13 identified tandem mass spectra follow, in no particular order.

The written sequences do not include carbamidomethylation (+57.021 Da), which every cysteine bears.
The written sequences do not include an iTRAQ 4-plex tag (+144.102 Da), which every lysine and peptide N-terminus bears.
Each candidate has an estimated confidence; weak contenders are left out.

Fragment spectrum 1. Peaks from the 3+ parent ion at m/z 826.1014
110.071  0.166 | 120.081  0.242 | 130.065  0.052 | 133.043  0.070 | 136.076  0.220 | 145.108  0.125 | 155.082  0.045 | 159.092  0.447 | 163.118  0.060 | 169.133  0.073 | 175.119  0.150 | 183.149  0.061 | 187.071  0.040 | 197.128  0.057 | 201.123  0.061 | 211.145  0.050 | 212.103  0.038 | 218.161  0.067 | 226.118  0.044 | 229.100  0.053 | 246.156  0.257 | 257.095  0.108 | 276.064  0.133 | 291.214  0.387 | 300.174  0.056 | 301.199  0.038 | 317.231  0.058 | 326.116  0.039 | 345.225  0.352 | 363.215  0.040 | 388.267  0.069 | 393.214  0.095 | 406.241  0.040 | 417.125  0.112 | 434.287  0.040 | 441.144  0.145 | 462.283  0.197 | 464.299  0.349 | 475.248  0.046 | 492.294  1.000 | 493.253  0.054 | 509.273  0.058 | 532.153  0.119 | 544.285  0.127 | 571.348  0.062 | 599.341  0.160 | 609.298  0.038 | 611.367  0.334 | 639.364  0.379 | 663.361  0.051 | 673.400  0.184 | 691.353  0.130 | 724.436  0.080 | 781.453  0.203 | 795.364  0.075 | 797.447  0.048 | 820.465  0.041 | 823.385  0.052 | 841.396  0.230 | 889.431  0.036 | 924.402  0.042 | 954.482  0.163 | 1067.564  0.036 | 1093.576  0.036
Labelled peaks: F immonium (120.081) | whole tag (145.108) | y1 (291.214) | y2 (406.241) | b3 (493.253) | y5 (673.400) | y6 (820.465) | b6-18 (823.385) | b6 (841.396) | b7 (954.482) | b8 (1067.564)
What it could be: {"NSFFSNIILSGGSTSFPGLDK": "probable"}
Molecular formula: C107[13C]6H174N26[15N]2O34; Cleavages seen: 8 of 20

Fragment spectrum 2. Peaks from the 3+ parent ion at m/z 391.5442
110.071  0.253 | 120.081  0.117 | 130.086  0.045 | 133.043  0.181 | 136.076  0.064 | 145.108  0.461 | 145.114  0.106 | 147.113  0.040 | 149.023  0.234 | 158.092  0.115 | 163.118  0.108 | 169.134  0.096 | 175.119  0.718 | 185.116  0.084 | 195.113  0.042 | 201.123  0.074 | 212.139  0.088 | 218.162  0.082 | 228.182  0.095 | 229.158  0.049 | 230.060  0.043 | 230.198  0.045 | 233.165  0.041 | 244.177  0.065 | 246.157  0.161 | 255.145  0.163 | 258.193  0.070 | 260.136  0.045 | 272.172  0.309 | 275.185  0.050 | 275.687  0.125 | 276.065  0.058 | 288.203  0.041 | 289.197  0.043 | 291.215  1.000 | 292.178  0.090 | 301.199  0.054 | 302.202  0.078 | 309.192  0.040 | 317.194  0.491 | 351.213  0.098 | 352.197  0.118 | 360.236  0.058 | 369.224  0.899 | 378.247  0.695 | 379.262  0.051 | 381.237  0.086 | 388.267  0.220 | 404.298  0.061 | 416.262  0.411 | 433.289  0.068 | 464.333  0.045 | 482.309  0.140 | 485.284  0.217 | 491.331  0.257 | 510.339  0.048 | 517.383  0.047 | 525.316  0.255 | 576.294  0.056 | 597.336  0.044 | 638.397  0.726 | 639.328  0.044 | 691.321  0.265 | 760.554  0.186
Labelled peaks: C(cam) immonium (133.043) | whole tag (145.108) | y1-17 (158.092) | y1 (175.119) | y3^2+ (185.116) | a1 (218.162) | b1 (246.157) | y2-17 (255.145) | y2 (272.172) | a2 (289.197) | b2 (317.194) | y3-18 (351.213) | y3-17 (352.197) | y3 (369.224) | a3 (388.267) | b3 (416.262) | y4 (482.309) | b4 (576.294) | y5 (597.336) | b5 (691.321)
What it could be: {"TAVCDIPPR": "secure"}
Molecular formula: C47[13C]3H85N14[15N]O15S; Cleavages seen: 8 of 8

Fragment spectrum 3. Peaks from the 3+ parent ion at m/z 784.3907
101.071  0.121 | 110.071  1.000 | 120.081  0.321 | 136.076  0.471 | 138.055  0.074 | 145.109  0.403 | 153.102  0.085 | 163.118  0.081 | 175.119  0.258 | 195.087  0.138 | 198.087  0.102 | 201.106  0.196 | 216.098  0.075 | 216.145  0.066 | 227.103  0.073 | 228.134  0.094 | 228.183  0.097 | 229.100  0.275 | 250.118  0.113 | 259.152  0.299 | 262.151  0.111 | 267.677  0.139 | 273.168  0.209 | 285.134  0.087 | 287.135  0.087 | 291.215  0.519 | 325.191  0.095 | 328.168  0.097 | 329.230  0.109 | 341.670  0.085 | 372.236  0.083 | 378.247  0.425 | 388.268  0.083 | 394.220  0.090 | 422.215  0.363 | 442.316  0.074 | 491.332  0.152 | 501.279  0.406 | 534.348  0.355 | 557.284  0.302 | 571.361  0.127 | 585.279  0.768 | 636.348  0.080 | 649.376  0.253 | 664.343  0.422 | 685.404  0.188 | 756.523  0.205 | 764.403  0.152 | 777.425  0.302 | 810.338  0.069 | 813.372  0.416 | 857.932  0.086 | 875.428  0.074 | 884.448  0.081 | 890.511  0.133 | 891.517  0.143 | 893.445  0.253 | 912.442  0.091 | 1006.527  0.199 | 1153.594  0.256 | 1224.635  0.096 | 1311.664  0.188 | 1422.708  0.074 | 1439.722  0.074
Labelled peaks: Q immonium (101.071) | F immonium (120.081) | Y immonium (136.076) | whole tag (145.109) | y1 (175.119) | QS-18 internal (198.087) | PM-28 internal (201.106) | QS internal (216.098) | VQ internal (228.134) | PM internal (229.100) | b1 (259.152) | y2 (262.151) | y3^2+ (267.677) | QSA internal (287.135) | y4^2+ (325.191) | PMV internal (328.168) | a2 (394.220) | b2 (422.215) | y3 (534.348) | a3 (557.284) | b3 (585.279) | y4 (649.376) | y5 (764.403) | b5 (813.372) | y6-18 (875.428) | a6 (884.448) | y6 (893.445) | b6 (912.442) | y7 (1006.527) | y8 (1153.594) | y9 (1224.635) | y10 (1311.664) | y11-17 (1422.708) | y11 (1439.722)
What it could be: {"NYYPMVQSAFIEDDKSR": "secure"}
Molecular formula: C99[13C]6H159N25[15N]2O32S; Cleavages seen: 15 of 16

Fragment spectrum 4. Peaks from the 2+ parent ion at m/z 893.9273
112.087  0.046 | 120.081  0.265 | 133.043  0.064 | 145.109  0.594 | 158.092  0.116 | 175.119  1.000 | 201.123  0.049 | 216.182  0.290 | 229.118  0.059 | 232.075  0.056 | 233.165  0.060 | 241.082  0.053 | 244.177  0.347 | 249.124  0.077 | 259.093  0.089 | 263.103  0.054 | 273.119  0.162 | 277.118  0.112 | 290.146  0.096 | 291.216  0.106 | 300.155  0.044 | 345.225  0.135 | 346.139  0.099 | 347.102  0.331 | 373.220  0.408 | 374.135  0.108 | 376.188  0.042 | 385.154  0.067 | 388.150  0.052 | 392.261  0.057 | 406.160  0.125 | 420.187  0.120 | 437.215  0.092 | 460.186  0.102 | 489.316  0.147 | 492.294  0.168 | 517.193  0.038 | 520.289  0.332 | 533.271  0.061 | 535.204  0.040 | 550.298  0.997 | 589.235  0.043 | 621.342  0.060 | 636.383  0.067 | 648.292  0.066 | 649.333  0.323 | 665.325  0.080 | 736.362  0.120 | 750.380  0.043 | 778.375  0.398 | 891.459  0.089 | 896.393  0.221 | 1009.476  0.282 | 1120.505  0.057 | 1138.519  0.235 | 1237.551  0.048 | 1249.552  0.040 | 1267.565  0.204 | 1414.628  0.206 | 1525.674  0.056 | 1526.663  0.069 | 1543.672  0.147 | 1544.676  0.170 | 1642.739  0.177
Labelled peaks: R-17 immonium (112.087) | F immonium (120.081) | C(cam) immonium (133.043) | whole tag (145.109) | y1-17 (158.092) | y1 (175.119) | DL-28 internal (201.123) | a1 (216.182) | DL internal (229.118) | CA internal (232.075) | EE-18 internal (241.082) | b1 (244.177) | EF-28 internal (249.124) | EE internal (259.093) | FD internal (263.103) | y2-17 (273.119) | EF internal (277.118) | y2 (290.146) | ADL internal (300.155) | a2 (345.225) | CAD internal (347.102) | b2 (373.220) | DLF internal (376.188) | EFE-18 internal (388.150) | EFE internal (406.160) | y3-17 (420.187) | y3 (437.215) | LCAD internal (460.186) | a3 (492.294) | b3 (520.289) | y4-17 (533.271) | EFEE internal (535.204) | y4 (550.298) | y5-17 (648.292) | b4 (649.333) | y5 (665.325) | y6 (736.362) | a5 (750.380) | b5 (778.375) | b6 (891.459) | y7 (896.393) | y8 (1009.476) | y9-18 (1120.505) | y9 (1138.519) | b9 (1237.551) | y10-18 (1249.552) | y10 (1267.565) | y11 (1414.628) | y12-18 (1525.674) | y12 (1543.672) | y12 M+1 (1544.676)
What it could be: {"VEFEELCADLFDR": "secure"}
Molecular formula: C76[13C]3H119N18[15N]O26S; Cleavages seen: 12 of 12

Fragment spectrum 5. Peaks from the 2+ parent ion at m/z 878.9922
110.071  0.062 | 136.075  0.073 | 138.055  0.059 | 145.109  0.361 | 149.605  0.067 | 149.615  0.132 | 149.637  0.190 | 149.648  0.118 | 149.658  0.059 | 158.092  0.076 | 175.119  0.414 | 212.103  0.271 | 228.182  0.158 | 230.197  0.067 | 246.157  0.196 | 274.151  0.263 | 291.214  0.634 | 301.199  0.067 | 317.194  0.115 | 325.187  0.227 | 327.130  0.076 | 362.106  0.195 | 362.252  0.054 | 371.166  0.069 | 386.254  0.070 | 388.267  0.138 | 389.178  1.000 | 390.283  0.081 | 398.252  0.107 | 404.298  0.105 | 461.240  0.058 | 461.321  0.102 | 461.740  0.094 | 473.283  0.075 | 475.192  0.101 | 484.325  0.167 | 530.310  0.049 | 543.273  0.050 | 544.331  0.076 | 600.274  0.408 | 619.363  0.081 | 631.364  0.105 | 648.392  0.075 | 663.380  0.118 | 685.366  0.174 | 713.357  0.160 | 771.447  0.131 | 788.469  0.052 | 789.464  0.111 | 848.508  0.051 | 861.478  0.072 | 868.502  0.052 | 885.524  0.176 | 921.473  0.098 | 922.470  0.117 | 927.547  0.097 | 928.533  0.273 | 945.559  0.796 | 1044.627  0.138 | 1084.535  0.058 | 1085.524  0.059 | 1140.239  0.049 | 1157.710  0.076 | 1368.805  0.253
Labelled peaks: whole tag (145.109) | y1-17 (158.092) | y1 (175.119) | PN internal (212.103) | a1 (246.157) | b1 (274.151) | PNL internal (325.187) | DPN internal (327.130) | b2-18 (371.166) | b2 (389.178) | y7^2+ (473.283) | y3-17 (544.331) | b4 (600.274) | y4-17 (631.364) | y4 (648.392) | a5 (685.366) | b5 (713.357) | PSISNK internal (771.447) | y6 (848.508) | y7-18 (927.547) | y7-17 (928.533) | y7 (945.559) | y8 (1044.627) | y9 (1157.710) | y11 (1368.805)
What it could be: {"EDPNLVPSISNKR": "secure"}
Molecular formula: C70[13C]6H129N21[15N]2O24; Cleavages seen: 8 of 12

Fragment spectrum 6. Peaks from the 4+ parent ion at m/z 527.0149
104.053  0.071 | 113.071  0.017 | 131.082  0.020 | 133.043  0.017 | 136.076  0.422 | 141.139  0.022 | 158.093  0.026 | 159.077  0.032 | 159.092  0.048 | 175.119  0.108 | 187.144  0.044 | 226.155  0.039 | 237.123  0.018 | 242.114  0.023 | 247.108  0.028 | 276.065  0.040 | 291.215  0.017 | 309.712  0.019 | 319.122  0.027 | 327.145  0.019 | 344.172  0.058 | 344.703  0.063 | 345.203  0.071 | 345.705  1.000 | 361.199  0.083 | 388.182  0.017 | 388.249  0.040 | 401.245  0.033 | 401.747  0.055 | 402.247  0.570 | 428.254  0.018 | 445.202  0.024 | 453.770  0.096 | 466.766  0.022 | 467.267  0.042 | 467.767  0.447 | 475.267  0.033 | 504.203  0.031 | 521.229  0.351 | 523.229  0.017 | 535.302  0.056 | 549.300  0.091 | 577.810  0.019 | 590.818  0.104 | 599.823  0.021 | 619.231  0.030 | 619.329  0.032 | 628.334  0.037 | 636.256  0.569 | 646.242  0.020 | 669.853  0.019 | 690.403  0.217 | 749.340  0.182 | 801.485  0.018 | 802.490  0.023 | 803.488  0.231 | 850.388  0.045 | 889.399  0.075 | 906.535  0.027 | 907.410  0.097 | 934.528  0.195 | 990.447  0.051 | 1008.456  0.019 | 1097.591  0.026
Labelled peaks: M immonium (104.053) | GT-28 internal (131.082) | C(cam) immonium (133.043) | Y immonium (136.076) | y1-17 (158.093) | GT internal (159.077) | W immonium (159.092) | y1 (175.119) | DC internal (276.065) | y2-17 (344.172) | b4^2+ (345.705) | y2 (361.199) | b5^2+ (402.247) | y7-18^2+ (445.202) | b6^2+ (467.767) | y3-17 (504.203) | y3 (521.229) | b7^2+ (549.300) | b8-18^2+ (590.818) | b8^2+ (599.823) | y4-17 (619.231) | b9-18^2+ (619.329) | b9^2+ (628.334) | y4 (636.256) | b10-18^2+ (669.853) | b4 (690.403) | y5 (749.340) | b5 (803.488) | y6 (850.388) | y7-18 (889.399) | a6 (906.535) | y7 (907.410) | b6 (934.528) | y8-18 (990.447) | y8 (1008.456) | b7 (1097.591)
What it could be: {"KGTDIMYTGTLDCWR": "secure"}
Molecular formula: C86[13C]6H145N23[15N]2O27S2; Cleavages seen: 11 of 14

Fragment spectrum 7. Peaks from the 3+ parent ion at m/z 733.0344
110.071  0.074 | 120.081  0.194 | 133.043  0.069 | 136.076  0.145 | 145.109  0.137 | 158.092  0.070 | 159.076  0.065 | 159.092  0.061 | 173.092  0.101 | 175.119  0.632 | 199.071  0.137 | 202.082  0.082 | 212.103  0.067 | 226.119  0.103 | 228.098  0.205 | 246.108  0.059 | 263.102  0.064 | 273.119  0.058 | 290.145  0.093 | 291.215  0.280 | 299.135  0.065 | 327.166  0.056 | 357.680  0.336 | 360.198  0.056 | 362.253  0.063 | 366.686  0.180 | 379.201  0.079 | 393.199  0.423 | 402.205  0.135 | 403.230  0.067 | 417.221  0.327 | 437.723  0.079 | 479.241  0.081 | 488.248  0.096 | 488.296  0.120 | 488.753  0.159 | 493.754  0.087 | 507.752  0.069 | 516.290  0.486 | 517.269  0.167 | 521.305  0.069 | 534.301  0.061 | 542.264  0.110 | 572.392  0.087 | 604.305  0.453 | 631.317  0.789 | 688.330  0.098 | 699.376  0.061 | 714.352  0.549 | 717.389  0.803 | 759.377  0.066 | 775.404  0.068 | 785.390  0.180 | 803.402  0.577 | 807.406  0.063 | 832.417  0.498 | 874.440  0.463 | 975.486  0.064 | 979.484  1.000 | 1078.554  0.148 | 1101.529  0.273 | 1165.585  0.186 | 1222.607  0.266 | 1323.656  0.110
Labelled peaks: F immonium (120.081) | whole tag (145.109) | y1-17 (158.092) | TG internal (159.076) | TA internal (173.092) | y1 (175.119) | SN internal (202.082) | TGS-18 internal (228.098) | TGS internal (246.108) | FD internal (263.102) | y2-17 (273.119) | y2 (290.145) | b3 (360.198) | y3 (403.230) | b4 (417.221) | a5 (488.296) | b5 (516.290) | y4 (517.269) | y5 (604.305) | b6 (631.317) | y6-18 (699.376) | b7-18 (714.352) | y6 (717.389) | a8 (775.404) | b8-18 (785.390) | b8 (803.402) | y7 (832.417) | b9 (874.440) | b10 (975.486) | y8 (979.484) | y9 (1078.554) | b12-18 (1101.529) | y10 (1165.585) | y11 (1222.607) | y12 (1323.656)
What it could be: {"GTGGVDTAATGSVFDISNLDR": "secure"}
Molecular formula: C89[13C]3H149N26[15N]O35; Cleavages seen: 17 of 20

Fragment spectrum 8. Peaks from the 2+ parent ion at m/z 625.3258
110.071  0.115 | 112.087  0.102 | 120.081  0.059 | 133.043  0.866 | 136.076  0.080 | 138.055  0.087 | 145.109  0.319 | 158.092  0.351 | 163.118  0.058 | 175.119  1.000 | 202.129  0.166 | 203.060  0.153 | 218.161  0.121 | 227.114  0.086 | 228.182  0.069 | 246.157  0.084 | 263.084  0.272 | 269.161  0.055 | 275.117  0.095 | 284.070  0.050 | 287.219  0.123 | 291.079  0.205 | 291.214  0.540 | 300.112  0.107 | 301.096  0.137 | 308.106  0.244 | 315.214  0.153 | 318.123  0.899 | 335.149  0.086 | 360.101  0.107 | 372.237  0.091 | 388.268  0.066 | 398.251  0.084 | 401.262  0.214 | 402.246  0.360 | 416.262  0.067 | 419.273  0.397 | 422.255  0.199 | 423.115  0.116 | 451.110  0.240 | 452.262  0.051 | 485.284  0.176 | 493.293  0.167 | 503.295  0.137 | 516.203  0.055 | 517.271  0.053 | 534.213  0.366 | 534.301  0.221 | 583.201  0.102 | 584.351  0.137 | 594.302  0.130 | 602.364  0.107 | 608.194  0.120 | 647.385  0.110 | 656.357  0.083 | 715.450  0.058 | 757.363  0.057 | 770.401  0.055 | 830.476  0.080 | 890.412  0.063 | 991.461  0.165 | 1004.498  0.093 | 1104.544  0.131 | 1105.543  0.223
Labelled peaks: F immonium (120.081) | Y immonium (136.076) | whole tag (145.109) | a1 (218.161) | b1 (246.157) | y1 (291.214) | y2 (422.255) | a3 (452.262) | y3 (493.293) | b4 (594.302) | y4 (656.357) | b5 (757.363) | y5 (770.401) | y7 (1004.498)
What it could be: {"TSFNYAMK": "probable"}
Molecular formula: C51[13C]6H88N12[15N]2O15S; Cleavages seen: 6 of 7

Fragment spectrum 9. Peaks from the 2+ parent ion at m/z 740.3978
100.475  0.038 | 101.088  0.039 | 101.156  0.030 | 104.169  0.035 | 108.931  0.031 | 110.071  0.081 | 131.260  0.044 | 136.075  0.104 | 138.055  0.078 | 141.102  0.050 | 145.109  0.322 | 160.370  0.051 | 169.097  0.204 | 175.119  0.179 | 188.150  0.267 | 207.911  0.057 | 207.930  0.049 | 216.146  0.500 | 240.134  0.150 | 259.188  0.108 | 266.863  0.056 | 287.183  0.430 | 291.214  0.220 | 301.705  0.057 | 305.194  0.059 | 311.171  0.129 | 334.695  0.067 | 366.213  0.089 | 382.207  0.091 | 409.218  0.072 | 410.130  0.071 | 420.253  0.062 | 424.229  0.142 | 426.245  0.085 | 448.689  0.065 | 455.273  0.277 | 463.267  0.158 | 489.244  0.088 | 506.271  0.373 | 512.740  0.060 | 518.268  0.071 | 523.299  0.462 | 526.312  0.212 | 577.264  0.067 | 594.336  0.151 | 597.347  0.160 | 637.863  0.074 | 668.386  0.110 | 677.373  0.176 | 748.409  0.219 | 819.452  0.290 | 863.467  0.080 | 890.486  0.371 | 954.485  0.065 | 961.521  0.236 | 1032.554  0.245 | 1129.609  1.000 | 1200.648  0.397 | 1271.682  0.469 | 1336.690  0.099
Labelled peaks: whole tag (145.109) | y1 (175.119) | a1 (188.150) | b1 (216.146) | APA internal (240.134) | a2 (259.188) | b2 (287.183) | APAA internal (311.171) | PAAAA internal (382.207) | y4-17 (409.218) | y4 (426.245) | b4 (455.273) | y5-17 (506.271) | y5 (523.299) | b5 (526.312) | y6 (594.336) | b6 (597.347) | b7 (668.386) | y7-64 (677.373) | y8-64 (748.409) | y9-64 (819.452) | y10-64 (890.486) | y10 (954.485) | y11-64 (961.521) | y12-64 (1032.554) | y13-64 (1129.609) | y14-64 (1200.648)
What it could be: {"AAPAAAAAM(+15.99)APPGPR": "secure"}
Molecular formula: C61[13C]3H106N19[15N]O18S; Cleavages seen: 10 of 14

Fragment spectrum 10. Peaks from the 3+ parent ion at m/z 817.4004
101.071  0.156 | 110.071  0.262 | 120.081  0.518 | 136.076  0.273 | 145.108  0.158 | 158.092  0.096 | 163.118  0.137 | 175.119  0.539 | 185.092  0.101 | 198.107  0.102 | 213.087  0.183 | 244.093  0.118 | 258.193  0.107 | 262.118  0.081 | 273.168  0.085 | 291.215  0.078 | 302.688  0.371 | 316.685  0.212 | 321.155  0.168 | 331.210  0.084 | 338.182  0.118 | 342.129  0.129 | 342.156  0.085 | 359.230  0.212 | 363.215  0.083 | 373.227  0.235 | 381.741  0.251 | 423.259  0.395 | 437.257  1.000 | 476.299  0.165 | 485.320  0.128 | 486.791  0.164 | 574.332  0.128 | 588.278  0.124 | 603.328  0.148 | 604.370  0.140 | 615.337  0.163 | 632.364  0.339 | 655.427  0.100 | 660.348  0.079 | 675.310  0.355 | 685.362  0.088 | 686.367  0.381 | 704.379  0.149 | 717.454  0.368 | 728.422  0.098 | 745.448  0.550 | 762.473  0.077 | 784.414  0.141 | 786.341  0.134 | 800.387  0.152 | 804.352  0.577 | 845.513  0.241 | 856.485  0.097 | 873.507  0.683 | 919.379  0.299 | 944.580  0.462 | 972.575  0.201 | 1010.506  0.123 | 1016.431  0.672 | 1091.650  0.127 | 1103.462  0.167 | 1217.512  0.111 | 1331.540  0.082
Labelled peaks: Q immonium (101.071) | F immonium (120.081) | Y immonium (136.076) | whole tag (145.108) | y1-17 (158.092) | y1 (175.119) | SP internal (185.092) | PD internal (213.087) | FN internal (262.118) | b4^2+ (316.685) | y2-17 (321.155) | y2 (338.182) | PDE internal (342.129) | b5^2+ (373.227) | b6^2+ (437.257) | b7^2+ (486.791) | y4 (588.278) | a4 (604.370) | b4-17 (615.337) | b4 (632.364) | y5 (675.310) | a5 (717.454) | b5-17 (728.422) | b5 (745.448) | y6-18 (786.341) | y6 (804.352) | a6 (845.513) | b6-17 (856.485) | b6 (873.507) | y7 (919.379) | a7 (944.580) | b7 (972.575) | y8 (1016.431) | y9 (1103.462) | y10 (1217.512) | y11 (1331.540)
What it could be: {"RSPFLQVFNNSPDESSYYR": "secure"}
Molecular formula: C107[13C]3H160N29[15N]O34; Cleavages seen: 14 of 18

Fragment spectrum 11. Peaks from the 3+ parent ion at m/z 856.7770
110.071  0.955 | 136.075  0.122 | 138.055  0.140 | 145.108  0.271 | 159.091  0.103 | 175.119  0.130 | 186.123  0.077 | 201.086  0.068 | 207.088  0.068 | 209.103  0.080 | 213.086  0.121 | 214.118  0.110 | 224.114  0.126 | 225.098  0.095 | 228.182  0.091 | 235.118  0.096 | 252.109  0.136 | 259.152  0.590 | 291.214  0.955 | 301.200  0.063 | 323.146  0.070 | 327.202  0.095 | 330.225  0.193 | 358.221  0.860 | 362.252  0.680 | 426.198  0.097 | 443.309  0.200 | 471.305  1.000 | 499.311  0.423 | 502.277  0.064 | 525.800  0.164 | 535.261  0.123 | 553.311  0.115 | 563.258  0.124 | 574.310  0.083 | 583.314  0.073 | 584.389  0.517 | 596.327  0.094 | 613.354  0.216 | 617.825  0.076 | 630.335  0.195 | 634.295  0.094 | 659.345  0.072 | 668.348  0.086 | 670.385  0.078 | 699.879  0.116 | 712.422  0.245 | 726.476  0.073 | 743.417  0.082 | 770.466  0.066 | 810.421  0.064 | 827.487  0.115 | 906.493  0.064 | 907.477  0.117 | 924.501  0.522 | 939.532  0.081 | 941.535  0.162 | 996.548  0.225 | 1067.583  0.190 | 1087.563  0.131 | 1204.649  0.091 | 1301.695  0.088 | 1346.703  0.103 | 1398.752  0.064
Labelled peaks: H immonium (110.071) | Y immonium (136.075) | whole tag (145.108) | W immonium (159.091) | VN-28 internal (186.123) | HS-18 internal (207.088) | HA internal (209.103) | PD internal (213.086) | VN internal (214.118) | NH-28 internal (224.114) | HS internal (225.098) | NH internal (252.109) | b1 (259.152) | y1 (291.214) | NHA internal (323.146) | a2 (330.225) | b2 (358.221) | y2 (362.252) | PDVN internal (426.198) | a3 (443.309) | b3 (471.305) | y3 (499.311) | PDVNH internal (563.258) | b9-18^2+ (574.310) | b9^2+ (583.314) | b4 (584.389) | y4-17 (596.327) | y4 (613.354) | b10-18^2+ (617.825) | PDVNHA internal (634.295) | b11-18^2+ (668.348) | y5 (712.422) | b5 (770.466) | y6-17 (810.421) | b6 (827.487) | y7-18 (906.493) | y7-17 (907.477) | y7 (924.501) | b7 (941.535) | y8 (1087.563)
What it could be: {"NVIIWGNHSSTQYPDVNHAK": "secure"}
Molecular formula: C109[13C]6H174N32[15N]2O33; Cleavages seen: 15 of 19

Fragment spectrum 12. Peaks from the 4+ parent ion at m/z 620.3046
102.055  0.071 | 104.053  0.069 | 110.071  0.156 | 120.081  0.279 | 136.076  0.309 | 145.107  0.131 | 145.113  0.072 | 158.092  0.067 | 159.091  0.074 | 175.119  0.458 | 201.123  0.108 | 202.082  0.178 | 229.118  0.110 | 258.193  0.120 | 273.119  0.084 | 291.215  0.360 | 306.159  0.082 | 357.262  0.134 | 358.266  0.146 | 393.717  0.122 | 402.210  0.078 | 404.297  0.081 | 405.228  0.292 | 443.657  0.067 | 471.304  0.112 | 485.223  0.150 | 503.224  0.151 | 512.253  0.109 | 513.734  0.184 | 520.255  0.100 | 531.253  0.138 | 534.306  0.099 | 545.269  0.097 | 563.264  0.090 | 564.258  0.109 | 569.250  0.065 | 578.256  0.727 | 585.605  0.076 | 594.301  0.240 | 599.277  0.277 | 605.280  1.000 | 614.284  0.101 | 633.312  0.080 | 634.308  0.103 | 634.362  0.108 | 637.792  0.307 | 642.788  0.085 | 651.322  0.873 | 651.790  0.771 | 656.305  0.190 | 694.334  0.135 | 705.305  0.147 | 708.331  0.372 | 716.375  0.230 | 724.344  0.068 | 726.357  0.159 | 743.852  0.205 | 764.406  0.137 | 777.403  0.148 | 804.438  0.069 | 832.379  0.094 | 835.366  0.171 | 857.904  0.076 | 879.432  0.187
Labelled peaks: E immonium (102.055) | H immonium (110.071) | F immonium (120.081) | y1-17 (158.092) | y1 (175.119) | LD-28 internal (201.123) | LD internal (229.118) | GTN internal (273.119) | b8^2+ (485.223) | b9^2+ (513.734) | y4-17 (520.255) | b4 (545.269) | b10-18^2+ (569.250) | b10^2+ (578.256) | y5 (594.301) | y6-18 (633.312) | b11-18^2+ (642.788) | y6 (651.322) | b11^2+ (651.790) | b12^2+ (708.331) | b13^2+ (743.852) | y7 (764.406) | b7 (832.379) | b15^2+ (857.904) | y8 (879.432)
What it could be: {"STPDGTEHGEFLALDLGGTNFR": "secure"}
Molecular formula: C105[13C]3H164N29[15N]O37; Cleavages seen: 13 of 21

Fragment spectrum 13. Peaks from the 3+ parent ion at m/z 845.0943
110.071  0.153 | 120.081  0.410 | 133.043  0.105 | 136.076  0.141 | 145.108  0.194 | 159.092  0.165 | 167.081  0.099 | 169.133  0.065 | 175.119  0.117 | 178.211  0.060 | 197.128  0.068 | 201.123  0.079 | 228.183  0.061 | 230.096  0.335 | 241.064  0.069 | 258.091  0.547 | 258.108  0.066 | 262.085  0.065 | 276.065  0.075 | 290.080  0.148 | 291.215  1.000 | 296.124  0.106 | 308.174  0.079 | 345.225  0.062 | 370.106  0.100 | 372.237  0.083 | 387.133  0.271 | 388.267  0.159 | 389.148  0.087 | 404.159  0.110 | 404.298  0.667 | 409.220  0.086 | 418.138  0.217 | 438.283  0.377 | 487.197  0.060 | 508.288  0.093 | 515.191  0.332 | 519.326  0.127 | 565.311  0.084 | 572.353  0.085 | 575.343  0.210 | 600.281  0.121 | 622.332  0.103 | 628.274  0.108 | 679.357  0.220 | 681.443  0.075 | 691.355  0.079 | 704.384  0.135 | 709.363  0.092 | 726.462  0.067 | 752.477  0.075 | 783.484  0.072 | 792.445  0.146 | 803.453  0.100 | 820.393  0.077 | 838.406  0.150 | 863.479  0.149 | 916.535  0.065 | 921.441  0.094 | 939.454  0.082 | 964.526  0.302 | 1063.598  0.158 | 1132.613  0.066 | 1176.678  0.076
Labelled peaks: H immonium (110.071) | F immonium (120.081) | Y immonium (136.076) | whole tag (145.108) | y1 (291.215) | b1 (308.174) | b2 (409.220) | y2 (438.283) | b3 (508.288) | b4 (565.311) | y3 (575.343) | b5 (622.332) | b6-18 (691.355) | y4 (704.384) | b6 (709.363) | y5 (803.453) | b7-18 (820.393) | b7 (838.406) | y6 (916.535) | b8-18 (921.441) | b8 (939.454) | y8 (1132.613)
What it could be: {"YTVGGSETFDSLTDLVEHFK": "secure"}
Molecular formula: C109[13C]6H173N25[15N]2O37; Cleavages seen: 15 of 19

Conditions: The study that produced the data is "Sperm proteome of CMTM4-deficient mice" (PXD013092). The sample analysed here came from Mus musculus. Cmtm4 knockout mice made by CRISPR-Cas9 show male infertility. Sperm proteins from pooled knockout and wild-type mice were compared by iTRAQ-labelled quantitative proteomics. Sample conditions: material: sperm; itraq mix: Cmtm4 knockout and wild type. Digestion of the proteins employed trypsin. Instrument | Q Exactive.